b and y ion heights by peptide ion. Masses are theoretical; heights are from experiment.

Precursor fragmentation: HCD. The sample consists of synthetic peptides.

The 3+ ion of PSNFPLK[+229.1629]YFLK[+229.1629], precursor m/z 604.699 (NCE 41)
- 185.092|260 "b2"
- 299.135|519 "b3"
- 376.276|509 "y1"
- 446.203|70 "b4"
- 489.360|430 "y2"
- 543.256|10 "b5"
- 578.878|270 "y5(2+)"
- 635.420|200 "y6(2+)"
- 636.428|410 "y3"
- 683.947|999 "y7(2+)"
- 757.481|130 "y8(2+)"
- 799.492|400 "y4"
- 814.502|60 "y9(2+)"
- 858.018|100 "y10(2+)"
- 1156.749|40 "y5"
- 1269.833|20 "y6"
- 1366.886|30 "y7"

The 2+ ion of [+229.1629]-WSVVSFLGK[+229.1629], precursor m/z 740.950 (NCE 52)
- 376.276|220 "y1"
- 416.250|739 "b1"
- 433.297|360 "y2"
- 503.282|999 "b2"
- 546.381|110 "y3"
- 602.350|360 "b3"
- 693.450|40 "y4"
- 701.418|170 "b4"
- 780.482|40 "y5"
- 788.450|90 "b5"
- 879.550|20 "y6"

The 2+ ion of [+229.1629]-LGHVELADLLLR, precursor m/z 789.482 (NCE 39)
- 175.119|420 "y1"
- 288.203|40 "y2"
- 343.254|330 "b1"
- 400.276|210 "b2"
- 401.287|60 "y3"
- 439.768|110 "b6(2+)"
- 475.287|70 "b7(2+)"
- 514.371|999 "y4"
- 532.801|939 "b8(2+)"
- 537.335|330 "b3"
- 589.343|90 "b9(2+)"
- 629.398|80 "y5"
- 636.403|190 "b4"
- 700.435|80 "y6"
- 765.446|200 "b5"
- 813.519|230 "y7"
- 878.530|90 "b6"
- 942.562|200 "y8"
- 1041.630|210 "y9"
- 1064.594|410 "b8"
- 1177.678|70 "b9"
- 1178.689|150 "y10"
- 1235.711|360 "y11"
- 1403.846|60 "b11"

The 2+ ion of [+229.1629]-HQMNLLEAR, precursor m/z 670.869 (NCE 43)
- 175.119|999 "y1"
- 246.156|879 "y2"
- 367.229|500 "b1"
- 370.689|689 "b4(2+)"
- 375.199|70 "y3"
- 427.231|220 "b5(2+)"
- 488.283|90 "y4"
- 495.288|380 "b2"
- 601.367|30 "y5"
- 626.328|180 "b3"
- 715.410|60 "y6"
- 740.371|569 "b4"
- 846.450|180 "y7"
- 853.455|180 "b5"
- 974.509|190 "y8"

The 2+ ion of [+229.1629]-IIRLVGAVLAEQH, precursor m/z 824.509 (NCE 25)
- 156.077|689 "y1"
- 284.135|150 "y2"
- 343.254|40 "b1"
- 413.178|120 "y3"
- 456.338|30 "b2"
- 484.215|150 "y4"
- 582.905|30 "b9(2+)"
- 597.299|130 "y5"
- 612.439|20 "b3"
- 618.424|60 "b10(2+)"
- 682.945|290 "b11(2+)"
- 696.367|60 "y6"
- 746.974|999 "b12(2+)"
- 923.495|30 "y9"
- 952.651|50 "b7"
- 1051.719|90 "b8"
- 1164.803|110 "b9"
- 1235.840|100 "b10"
- 1305.764|40 "y12"
- 1364.883|230 "b11"
- 1492.941|370 "b12"

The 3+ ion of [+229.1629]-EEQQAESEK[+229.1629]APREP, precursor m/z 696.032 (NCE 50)
- 116.071|350 "y1"
- 359.213|759 "b1"
- 401.214|150 "y3"
- 463.785|100 "y6(2+)"
- 488.255|999 "b2"
- 498.267|509 "y4"
- 569.304|220 "y5"
- 616.314|789 "b3"
- 744.373|460 "b4"
- 759.396|50 "b9(2+)"
- 815.410|210 "b5"
- 926.562|60 "y6"
- 944.452|130 "b6"
- 1031.484|60 "b7"
- 1142.637|50 "y8"
- 1160.527|100 "b8"
- 1271.679|40 "y9"
- 1342.716|50 "y10"

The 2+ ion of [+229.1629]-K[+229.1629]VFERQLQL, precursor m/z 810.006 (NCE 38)
- 260.160|348 "y2"
- 481.807|217 "b4(2+)"
- 559.858|825 "b5(2+)"
- 587.428|695 "b1"
- 623.887|478 "b6(2+)"
- 657.404|869 "y5"
- 680.429|999 "b7(2+)"
- 686.497|348 "b2"
- 744.459|630 "b8(2+)"
- 786.447|174 "y6"
- 833.565|239 "b3"
- 933.515|282 "y7"
- 962.608|521 "b4"
- 1032.584|369 "y8"